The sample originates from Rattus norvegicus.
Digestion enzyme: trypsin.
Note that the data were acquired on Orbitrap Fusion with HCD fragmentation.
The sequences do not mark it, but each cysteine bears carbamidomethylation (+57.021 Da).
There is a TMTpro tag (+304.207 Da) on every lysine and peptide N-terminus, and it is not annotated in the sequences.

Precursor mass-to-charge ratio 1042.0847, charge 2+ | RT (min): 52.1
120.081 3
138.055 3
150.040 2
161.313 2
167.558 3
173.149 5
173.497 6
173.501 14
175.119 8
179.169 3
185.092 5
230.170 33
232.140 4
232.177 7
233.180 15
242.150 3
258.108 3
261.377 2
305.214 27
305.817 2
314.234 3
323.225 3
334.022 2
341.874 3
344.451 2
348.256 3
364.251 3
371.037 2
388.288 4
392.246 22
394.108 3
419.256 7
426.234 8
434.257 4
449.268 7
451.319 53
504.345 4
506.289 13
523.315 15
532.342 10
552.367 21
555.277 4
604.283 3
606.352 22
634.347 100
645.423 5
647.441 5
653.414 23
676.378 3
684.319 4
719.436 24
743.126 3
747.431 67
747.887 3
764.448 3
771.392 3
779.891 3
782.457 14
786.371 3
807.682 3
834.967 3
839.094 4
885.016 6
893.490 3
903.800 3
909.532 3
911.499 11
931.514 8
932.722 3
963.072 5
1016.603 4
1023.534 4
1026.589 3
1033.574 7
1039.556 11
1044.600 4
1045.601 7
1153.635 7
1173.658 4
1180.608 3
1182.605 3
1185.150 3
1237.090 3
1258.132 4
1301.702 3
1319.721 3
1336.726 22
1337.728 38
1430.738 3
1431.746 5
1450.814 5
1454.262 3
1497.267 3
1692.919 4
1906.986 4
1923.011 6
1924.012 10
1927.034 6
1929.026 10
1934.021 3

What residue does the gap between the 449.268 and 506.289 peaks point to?
The spacing comes out at 57.021. That corresponds to glycine (G), residue mass 57.021.

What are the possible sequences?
{"SGGQLPSLQEETTK": "strong"}

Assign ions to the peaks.
int PS 185.092
int QL 242.150
int QE 258.108
tag ion 305.214
a1 364.251
b1 392.246
int QLPS 426.234
b2 449.268
y1 451.319
b3 506.289
y2 552.367
int PSLQE 555.277
a4 606.352
b4 634.347
y3 653.414
int PSLQEE 684.319
a5 719.436
b5 747.431
y4-18 764.448
y4 782.457
y5-18 893.490
y5 911.499
b7 931.514
a8 1016.603
b8-18 1026.589
precursor-17^2 1033.574
y6 1039.556
b8 1044.600
b10 1301.702
y9 1336.726
b11 1430.738
b11 iso1 1431.746

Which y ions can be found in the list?
y1, y2, y3, y4, y5, y6 and y9.